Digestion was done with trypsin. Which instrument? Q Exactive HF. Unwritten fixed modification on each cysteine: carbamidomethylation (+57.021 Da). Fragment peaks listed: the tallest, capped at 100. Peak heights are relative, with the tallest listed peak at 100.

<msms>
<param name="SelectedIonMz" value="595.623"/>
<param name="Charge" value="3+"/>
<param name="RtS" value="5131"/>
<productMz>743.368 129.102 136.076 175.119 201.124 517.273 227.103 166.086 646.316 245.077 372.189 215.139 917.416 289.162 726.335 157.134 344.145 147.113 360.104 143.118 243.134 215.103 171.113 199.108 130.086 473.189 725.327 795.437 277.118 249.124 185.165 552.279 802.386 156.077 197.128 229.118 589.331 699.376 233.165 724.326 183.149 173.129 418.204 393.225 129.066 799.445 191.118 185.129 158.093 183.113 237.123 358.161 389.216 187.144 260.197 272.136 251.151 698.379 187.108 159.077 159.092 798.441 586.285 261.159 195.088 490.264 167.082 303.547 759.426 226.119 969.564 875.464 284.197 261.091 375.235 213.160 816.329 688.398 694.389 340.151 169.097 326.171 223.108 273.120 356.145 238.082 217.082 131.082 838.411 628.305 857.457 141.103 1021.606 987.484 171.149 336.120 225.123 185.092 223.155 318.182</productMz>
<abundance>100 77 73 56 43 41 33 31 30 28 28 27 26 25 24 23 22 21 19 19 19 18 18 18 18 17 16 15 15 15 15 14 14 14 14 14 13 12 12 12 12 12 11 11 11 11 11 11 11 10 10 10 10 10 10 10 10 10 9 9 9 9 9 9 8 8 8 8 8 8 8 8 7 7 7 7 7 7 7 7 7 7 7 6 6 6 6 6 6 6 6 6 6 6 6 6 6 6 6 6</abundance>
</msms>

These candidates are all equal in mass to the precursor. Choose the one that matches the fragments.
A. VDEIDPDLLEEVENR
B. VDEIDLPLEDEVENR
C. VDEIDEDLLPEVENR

Option C: VDEIDEDLLPEVENR. In terms of matched b and y ions, the counts are 7 for A, 7 for B and 10 for C.

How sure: 99%
Labelled peaks:
| m/z | ion |
|---|---|
| 175.119 | y_1 |
| 289.162 | y_2 |
| 418.204 | y_3 |
| 517.273 | y_4 |
| 646.316 | y_5 |
| 743.368 | y_6 |
| 372.189 | y_6++ |
| 215.103 | b_2 |
| 344.145 | b_3 |
| 816.329 | b_7 |
| 158.093 | y_1-NH3 |
| 272.136 | y_2-NH3 |
| 628.305 | y_5-H2O |
| 187.108 | a_2 |
| 326.171 | internal PEV |
| 340.151 | internal DEI-H2O |
| 358.161 | internal DEI |
| 360.104 | internal DED |
| 473.189 | internal DEID |